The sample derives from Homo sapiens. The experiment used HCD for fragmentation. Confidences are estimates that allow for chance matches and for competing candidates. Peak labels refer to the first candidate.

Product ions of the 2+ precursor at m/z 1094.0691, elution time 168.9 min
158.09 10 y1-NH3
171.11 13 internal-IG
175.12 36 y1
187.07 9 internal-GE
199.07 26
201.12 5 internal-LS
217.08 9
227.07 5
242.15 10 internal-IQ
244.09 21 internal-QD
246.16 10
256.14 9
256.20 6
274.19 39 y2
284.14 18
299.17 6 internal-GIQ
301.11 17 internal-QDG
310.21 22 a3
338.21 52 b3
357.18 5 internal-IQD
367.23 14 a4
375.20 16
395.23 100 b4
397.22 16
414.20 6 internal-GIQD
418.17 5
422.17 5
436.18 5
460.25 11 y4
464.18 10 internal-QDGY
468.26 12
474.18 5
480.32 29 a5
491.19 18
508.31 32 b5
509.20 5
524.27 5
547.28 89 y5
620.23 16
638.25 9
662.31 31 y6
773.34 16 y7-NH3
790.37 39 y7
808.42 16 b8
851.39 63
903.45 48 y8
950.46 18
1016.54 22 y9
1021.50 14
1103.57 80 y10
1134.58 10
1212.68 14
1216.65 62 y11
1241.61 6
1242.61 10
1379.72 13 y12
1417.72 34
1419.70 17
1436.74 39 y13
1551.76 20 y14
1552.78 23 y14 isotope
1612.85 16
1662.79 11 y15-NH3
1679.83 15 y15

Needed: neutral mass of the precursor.
From (m/z − 1.00728) × 2 we get 2186.124 Da.

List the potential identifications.
#1 [Gln->pyro-Glu]-QLIGIQDGYLSLLQDSGEVR	99%

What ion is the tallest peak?
m/z 395.23 is due to b4, that is, the first 4 residues (QLIG), charge 1+.